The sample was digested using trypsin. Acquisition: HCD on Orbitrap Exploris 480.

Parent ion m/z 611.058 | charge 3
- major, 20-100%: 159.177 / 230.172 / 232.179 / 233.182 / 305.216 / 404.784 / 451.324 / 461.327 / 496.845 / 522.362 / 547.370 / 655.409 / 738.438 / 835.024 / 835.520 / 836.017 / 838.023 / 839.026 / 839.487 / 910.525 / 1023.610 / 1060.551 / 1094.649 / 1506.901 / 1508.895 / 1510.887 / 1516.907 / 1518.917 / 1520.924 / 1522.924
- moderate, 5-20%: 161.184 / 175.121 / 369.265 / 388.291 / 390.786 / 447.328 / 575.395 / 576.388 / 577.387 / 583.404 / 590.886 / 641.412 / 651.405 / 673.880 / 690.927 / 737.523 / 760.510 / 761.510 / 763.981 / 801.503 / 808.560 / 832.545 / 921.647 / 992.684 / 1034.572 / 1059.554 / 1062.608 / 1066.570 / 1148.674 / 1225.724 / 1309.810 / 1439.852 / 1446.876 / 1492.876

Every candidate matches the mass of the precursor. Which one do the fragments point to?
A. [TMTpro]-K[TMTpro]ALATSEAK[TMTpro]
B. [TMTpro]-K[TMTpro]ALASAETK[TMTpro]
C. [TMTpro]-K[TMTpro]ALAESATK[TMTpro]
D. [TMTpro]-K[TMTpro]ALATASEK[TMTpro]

Best fit: A

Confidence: 99%
Ions assigned: 451.32 = y1, 522.36 = y2, 651.41 = y3, 738.44 = y4, 839.49 = y5, 910.53 = y6, 1023.61 = y7, 1094.65 = y8, 737.52 = b1, 369.27 = b1^2, 808.56 = b2, 404.78 = b2^2, 921.65 = b3, 461.33 = b3^2, 992.68 = b4, 496.85 = b4^2, 547.37 = b5^2, 590.89 = b6^2, 1309.81 = b7, 655.41 = b7^2, 690.93 = b8^2, 305.22 = intact tag